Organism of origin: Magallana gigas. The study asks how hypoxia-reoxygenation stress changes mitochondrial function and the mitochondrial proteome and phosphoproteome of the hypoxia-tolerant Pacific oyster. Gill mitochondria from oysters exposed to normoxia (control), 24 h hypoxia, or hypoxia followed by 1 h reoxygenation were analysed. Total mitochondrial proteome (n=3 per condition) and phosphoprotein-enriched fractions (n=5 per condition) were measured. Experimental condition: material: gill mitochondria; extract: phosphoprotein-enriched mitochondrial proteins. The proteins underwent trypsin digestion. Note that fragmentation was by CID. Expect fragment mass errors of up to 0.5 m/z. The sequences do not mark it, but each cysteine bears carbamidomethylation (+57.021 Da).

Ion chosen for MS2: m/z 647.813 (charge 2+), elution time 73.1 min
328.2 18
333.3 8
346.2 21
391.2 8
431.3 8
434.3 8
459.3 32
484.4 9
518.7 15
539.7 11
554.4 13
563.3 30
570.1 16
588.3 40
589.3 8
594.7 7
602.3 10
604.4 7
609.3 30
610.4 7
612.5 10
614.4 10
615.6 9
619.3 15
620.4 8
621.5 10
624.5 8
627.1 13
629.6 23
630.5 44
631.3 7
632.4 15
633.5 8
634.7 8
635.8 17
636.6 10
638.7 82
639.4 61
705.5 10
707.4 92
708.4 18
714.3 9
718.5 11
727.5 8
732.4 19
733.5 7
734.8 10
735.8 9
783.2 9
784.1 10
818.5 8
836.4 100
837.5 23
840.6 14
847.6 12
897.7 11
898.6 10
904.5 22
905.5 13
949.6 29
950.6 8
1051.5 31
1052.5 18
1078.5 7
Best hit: DTEIEGSPFTAK
How sure: fairly confident
Modified residues: none; Explained intensity: 49%; Cleavages seen: 5 of 11; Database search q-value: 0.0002; Measured neutral mass: 1293.611 Da
Identified fragments: y5 563.3 | y7 707.4 | y8 836.4 | y9 949.6 | y10 1078.5 | b3 346.2 | b4 459.3 | b5 588.3 | b7 732.4 | y6-H2O 632.4 | y8-H2O 818.5 | b3-H2O 328.2 | b7-H2O 714.3 | a4 431.3 | p-H2O²⁺ 638.7 | b5 iso1 589.3 | y6-H2O iso1 633.5 | y7 iso1 708.4 | b7 iso1 733.5 | y8 iso1 837.5 | y9 iso1 950.6